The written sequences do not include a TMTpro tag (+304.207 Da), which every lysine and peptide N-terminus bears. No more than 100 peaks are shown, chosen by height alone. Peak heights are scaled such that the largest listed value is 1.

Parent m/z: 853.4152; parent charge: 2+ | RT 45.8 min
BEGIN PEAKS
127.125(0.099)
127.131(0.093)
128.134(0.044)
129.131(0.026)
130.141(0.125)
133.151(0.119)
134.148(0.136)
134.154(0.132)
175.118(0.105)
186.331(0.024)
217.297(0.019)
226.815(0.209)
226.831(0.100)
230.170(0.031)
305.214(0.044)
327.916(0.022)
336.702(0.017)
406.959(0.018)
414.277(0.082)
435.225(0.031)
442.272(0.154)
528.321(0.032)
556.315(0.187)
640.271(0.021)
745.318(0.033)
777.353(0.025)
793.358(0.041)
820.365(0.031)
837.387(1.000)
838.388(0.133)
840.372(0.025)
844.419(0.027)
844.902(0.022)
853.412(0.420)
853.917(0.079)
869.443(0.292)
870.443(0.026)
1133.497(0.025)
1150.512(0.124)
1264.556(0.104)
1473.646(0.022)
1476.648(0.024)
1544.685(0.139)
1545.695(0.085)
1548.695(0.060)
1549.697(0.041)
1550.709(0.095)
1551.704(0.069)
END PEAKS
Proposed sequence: HNPTDPTWYDR, probability 0.90
Theoretical neutral mass: 1704.8181 Da
Precursor mass error: -1.3 ppm
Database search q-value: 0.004
Neutral mass: 1704.816 Da
Fragment assignments: y6 = 837.387, precursor++ = 853.412, b5 = 869.443, b2 = 556.315, b1 = 442.272, tag reporter = 134.148, y6 M+1 = 838.388, tag reporter = 134.154, tag reporter = 130.141, y9 = 1150.512, tag reporter = 133.151, y1 = 175.118, y10 = 1264.556, tag reporter = 127.125, tag reporter = 127.131, a1 = 414.277, precursor++ M+1 = 853.917, whole tag = 305.214, tag reporter = 128.134, a2 = 528.321, b5++ = 435.225, y6-NH3 = 820.365, tag reporter = 129.131, b5 M+1 = 870.443, y9-NH3 = 1133.497, precursor-NH3++ = 844.902

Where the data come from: Proteolysis: trypsin. Spectrometer: Orbitrap Fusion Lumos.